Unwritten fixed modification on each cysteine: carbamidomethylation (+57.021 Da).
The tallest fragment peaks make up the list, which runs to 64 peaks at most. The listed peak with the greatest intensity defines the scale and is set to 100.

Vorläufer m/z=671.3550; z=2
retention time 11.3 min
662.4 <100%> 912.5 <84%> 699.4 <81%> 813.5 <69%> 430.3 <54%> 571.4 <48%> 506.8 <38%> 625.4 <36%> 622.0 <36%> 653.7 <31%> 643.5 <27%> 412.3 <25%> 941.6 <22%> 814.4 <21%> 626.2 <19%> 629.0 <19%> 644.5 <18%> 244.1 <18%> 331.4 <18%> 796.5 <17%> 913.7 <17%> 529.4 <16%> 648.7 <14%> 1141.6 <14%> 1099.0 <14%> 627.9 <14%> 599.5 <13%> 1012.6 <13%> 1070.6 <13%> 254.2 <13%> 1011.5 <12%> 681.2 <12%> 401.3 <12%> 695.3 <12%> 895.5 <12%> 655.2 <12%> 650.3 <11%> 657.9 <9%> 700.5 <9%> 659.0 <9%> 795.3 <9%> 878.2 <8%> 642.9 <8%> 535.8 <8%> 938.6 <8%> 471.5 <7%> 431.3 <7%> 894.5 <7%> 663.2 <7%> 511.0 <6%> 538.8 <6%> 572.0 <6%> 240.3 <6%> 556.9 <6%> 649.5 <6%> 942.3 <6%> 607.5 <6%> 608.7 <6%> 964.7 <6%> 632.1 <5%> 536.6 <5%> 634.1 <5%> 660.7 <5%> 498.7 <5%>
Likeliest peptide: VTAEKNPGDVSPK (confidence 0.99)
PTMs: none; Elemental formula: C57H96N16O21; Monoisotopic mass: 1340.6936 Da; Share of listed intensity explained: 67%; Bonds covered: 8 of 12; Observed mass: 1340.695 Da; Stretches of unproven order: P7-D9, S11-K13
Interpreted peaks: 244.1 = y_2 or a_3 | 254.2 = b_3-H2O | 331.4 = y_3 | 401.3 = b_4 | 412.3 = y_4-H2O | 430.3 = y_4 | 431.3 = y_4 isotope | 471.5 = y_9 2+ | 529.4 = b_5 | 535.8 = y_10 2+ | 571.4 = y_11 2+ | 622.0 = y_12 2+ | 625.4 = b_6-H2O | 626.2 = b_6-H2O isotope | 643.5 = b_6 | 662.4 = prec-H2O 2+ | 699.4 = y_7 | 700.5 = y_7 isotope | 813.5 = y_8 | 814.4 = y_8 isotope | 894.5 = b_9-H2O | 895.5 = b_9-NH3 | 912.5 = b_9 | 941.6 = y_9 | 1011.5 = b_10 | 1070.6 = y_10 | 1141.6 = y_11

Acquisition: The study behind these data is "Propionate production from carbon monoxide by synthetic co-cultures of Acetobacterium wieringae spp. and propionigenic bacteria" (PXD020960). Species in the dataset: Acetobacterium wieringae and Anaerotignum neopropionicum DSM 3847. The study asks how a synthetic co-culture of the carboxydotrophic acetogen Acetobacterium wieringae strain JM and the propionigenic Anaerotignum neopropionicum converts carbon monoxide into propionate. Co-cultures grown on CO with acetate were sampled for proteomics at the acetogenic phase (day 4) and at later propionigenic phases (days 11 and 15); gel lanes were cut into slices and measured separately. The sample: strain: Acetobacterium wieringae strain JM + Anaerotignum neopropionicum DSM 3847; material: cell pellet; treatment: carbon monoxide with 20 mM acetate; medium: basal medium with 1 mM formate, 0.1 g/L yeast extract, 20 mM acetate, CO/N2/CO2 (50:30:20) headspace; time: day 15; extract: SDS lysate, in-gel trypsin digest; fraction: gel slice 3. Digestion: trypsin. The instrument was LTQ Orbitrap, and the fragmentation method was CID. The fragment scans are low resolution (about ±0.5 m/z).